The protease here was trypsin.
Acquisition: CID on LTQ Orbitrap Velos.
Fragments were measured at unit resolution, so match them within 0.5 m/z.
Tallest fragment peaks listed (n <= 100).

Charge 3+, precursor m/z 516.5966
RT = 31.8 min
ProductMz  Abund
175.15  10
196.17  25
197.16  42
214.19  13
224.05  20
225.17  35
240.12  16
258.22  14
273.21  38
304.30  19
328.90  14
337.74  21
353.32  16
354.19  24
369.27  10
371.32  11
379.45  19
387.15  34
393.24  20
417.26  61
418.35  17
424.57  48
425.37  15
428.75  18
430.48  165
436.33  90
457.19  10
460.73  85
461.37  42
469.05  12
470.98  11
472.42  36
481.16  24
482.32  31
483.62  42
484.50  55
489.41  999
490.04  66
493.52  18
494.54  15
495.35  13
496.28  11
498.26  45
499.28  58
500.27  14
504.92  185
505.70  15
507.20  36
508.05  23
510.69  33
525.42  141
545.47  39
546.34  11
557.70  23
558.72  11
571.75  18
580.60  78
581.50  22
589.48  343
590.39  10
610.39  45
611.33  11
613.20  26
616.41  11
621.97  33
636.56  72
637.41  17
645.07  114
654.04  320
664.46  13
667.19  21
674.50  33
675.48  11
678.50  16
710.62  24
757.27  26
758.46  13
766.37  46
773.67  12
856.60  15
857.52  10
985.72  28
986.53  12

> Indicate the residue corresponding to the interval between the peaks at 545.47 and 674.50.
The step is 129.03; glutamate (E) has residue mass 129.04 and matches it.

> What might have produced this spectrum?
QIEQEM[+15.9949]VEKLER (0.99)

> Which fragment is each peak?
417.26 → y3
545.47 → y4
674.50 → y5
460.73 → y7(2+)
525.42 → y8(2+)
589.48 → y9(2+)
654.04 → y10(2+)
436.33 → y10(3+)
710.62 → y11(2+)
499.28 → b4
645.07 → y10-18(2+)
430.48 → y10-18(3+)
225.17 → b2-17
354.19 → b3-17
481.16 → b4-18
482.32 → b4-17
610.39 → b5-18
418.35 → y3 iso1
500.27 → b4 iso1
546.34 → y4 iso1
611.33 → b5-18 iso1
675.48 → y5 iso1

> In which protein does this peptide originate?
DNA-directed RNA polymerase subunit beta (rpoB, A0A4Q0T5U3, Granulicella sibirica), residues 1061 to 1072.

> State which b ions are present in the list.
b4.

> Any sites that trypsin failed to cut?
The count is 1, after K9.